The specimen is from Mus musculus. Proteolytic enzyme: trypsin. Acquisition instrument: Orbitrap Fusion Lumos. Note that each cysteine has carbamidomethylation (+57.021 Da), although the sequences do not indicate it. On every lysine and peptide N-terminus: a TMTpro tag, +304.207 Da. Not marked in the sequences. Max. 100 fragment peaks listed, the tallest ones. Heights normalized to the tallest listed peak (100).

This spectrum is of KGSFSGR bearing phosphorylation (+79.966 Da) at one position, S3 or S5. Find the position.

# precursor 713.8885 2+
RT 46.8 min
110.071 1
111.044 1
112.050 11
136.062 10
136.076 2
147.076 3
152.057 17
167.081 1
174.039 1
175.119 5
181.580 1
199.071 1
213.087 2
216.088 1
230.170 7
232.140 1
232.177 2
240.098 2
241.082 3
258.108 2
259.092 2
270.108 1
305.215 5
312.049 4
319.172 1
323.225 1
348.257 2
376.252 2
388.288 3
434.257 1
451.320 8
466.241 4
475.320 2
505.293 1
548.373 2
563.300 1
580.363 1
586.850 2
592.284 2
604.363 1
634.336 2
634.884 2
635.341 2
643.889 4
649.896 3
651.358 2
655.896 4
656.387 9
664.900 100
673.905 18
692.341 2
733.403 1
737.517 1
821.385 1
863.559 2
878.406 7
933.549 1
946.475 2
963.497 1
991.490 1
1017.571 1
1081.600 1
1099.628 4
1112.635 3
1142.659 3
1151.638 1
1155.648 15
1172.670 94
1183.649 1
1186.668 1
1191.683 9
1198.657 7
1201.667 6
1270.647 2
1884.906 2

Evidence: y3 at 319.172 and y4 at 466.241. Fits S3. Does not fit S5. The residue carrying it is S3: KGS[Phospho]FSGR.

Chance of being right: 98%
Fragment assignments: y1 (175.119), y2 (232.140), y3 (319.172), y4 (466.241), b1 (737.517), y6-H3PO4 (592.284), b3-H3PO4 (863.559), a3 (933.549), parent-H3PO4 2+ (664.900), tag ion (305.215)